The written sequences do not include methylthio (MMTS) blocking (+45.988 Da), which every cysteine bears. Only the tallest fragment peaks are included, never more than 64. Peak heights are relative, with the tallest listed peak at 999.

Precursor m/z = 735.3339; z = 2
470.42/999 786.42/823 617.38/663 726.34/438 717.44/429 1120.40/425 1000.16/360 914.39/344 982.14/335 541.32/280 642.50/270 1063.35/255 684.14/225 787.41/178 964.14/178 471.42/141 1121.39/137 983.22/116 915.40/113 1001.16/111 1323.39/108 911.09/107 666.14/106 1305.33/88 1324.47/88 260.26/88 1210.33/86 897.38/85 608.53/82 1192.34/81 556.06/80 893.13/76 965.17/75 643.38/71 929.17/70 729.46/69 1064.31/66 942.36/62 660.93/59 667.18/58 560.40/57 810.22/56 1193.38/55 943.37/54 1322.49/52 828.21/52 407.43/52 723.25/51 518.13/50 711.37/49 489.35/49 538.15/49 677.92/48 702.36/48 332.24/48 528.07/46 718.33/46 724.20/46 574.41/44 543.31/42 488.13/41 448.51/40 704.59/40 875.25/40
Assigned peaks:
ion	m/z
y(2)	260.26
y(4)	470.42
y(5)	541.32
y(6)	642.50
y(7)	729.46
y(8)	786.42
y(9)	914.39
y(10)	1063.35
y(11)	1120.40
y(12) 2+	617.38
y(13) 2+	660.93
b(5)	556.06
b(6)	684.14
b(8)	828.21
b(9)	929.17
b(10)	1000.16
b(12)	1210.33
b(13)	1323.39
y(7)-H2O	711.37
y(9)-NH3	897.38
b(5)-H2O	538.15
b(6)-H2O	666.14
b(7)-H2O	723.25
b(8)-H2O	810.22
b(9)-H2O	911.09
b(10)-H2O	982.14
b(12)-H2O	1192.34
b(13)-H2O	1305.33
a(5)	528.07
precursor-H2O 2+	726.34
y(4) M+1	471.42
y(6) M+1	643.38
y(8) M+1	787.41
y(9) M+1	915.40
b(10) M+1	1001.16
y(10) M+1	1064.31
y(11) M+1	1121.39
b(13) M+1	1324.47
Peptide call: CSLGCQGSTAPILK (0.99)
Modifications: only the fixed ones; Molecular formula: C59H104N16O19S4; Theoretical neutral mass: 1468.6546 Da; Share of listed intensity explained: 80%

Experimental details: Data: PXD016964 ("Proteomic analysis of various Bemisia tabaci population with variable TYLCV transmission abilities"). The sample was prepared from Bemisia tabaci. Recorded for this sample: material: whole adult insects; medium: cotton seedlings. Protein digestion was performed with trypsin. Recorded on LTQ Orbitrap Velos. Low-resolution MS/MS; allow 0.5 m/z on fragment masses.